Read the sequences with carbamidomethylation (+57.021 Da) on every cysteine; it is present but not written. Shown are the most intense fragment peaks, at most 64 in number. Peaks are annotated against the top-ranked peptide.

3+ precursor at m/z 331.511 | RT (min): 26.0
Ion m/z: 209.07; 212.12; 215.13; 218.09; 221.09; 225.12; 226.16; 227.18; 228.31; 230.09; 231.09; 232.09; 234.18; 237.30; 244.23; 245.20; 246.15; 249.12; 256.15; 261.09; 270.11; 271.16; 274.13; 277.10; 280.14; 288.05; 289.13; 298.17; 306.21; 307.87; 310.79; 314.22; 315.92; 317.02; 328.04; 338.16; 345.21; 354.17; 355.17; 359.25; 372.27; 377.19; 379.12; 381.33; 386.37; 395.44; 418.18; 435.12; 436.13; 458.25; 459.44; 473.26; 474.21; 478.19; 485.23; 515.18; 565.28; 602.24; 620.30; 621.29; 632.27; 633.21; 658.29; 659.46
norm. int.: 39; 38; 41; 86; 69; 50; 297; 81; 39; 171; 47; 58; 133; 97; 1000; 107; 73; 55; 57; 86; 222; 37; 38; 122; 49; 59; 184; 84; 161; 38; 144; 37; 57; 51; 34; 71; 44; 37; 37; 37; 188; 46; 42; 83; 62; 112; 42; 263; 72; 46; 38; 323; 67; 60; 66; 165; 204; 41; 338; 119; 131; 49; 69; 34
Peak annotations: y2-18 (226.16); y4^2 (237.30); y2 (244.23); b4^2 (261.09); y5^2 (310.79); y3 (372.27); y4 (473.26); y4 isotope (474.21); y5 (620.30)
Likeliest peptide: GEWFTKPK, fairly confident
PTMs: none
Molecular formula: C48H69N11O12
Backbone bonds with an ion: 4 of 7
Protein's organism: Bacillus subtilis

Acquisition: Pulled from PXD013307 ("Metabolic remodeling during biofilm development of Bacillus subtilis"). The sample originates from Bacillus subtilis subsp. subtilis NCIB 3610 = ATCC 6051 = DSM 10. Sample details: strain: NCIB 3610; material: pellicle biofilm cells; time: 28 h. The peptides result from digestion with trypsin. Fragmentation | HCD. MS2 resolution: low (0.5 m/z tolerance).